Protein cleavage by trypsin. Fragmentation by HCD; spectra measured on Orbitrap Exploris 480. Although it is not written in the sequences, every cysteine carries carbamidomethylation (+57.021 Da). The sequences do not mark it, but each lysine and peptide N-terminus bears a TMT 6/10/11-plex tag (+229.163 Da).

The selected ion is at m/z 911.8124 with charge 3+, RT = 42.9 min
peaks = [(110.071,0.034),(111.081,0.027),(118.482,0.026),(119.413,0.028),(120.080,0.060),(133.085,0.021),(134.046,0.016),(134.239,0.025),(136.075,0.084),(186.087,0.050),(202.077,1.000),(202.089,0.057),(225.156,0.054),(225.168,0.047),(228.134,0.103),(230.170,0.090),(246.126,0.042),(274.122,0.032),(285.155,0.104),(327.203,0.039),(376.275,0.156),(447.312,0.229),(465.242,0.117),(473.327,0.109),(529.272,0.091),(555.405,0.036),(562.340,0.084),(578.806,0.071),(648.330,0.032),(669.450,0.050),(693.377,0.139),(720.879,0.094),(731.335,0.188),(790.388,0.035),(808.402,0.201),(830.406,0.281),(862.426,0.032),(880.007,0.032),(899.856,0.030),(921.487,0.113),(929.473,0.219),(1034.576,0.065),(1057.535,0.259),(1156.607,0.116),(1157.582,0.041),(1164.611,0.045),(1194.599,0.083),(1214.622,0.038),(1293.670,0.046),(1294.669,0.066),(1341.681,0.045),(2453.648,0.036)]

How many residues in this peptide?
Its length is 21 residues.

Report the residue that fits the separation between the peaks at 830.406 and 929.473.
The gap is 99.067, which matches valine (V), residue mass 99.068.

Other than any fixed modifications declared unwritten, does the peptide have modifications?
No, there is none to report.

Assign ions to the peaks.
y1 +K: 376.275
y2 +A: 447.312
y3 +D: 562.340
y4 +M: 693.377
y5 +D: 808.402
y6 +I: 921.487
y7 +L: 1034.576
y8 +C: 1194.599
y9 +V: 1293.670
b5: 731.335
b6 +V: 830.406
b7 +V: 929.473
b8 +Q: 1057.535
b9 +V: 1156.607
b11 +GQ: 1341.681
y5-H2O: 790.388
int GQ: 186.087
int VQ: 228.134
int CL-CO: 246.126
int CL: 274.122
int QVG: 285.155
int VVQ: 327.203
whole tag: 230.170
y9 isotope: 1294.669

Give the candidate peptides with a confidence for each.
AEEGDVVQVGQVVCLIDMDAK (confidence 99%)

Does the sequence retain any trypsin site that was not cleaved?
No, none.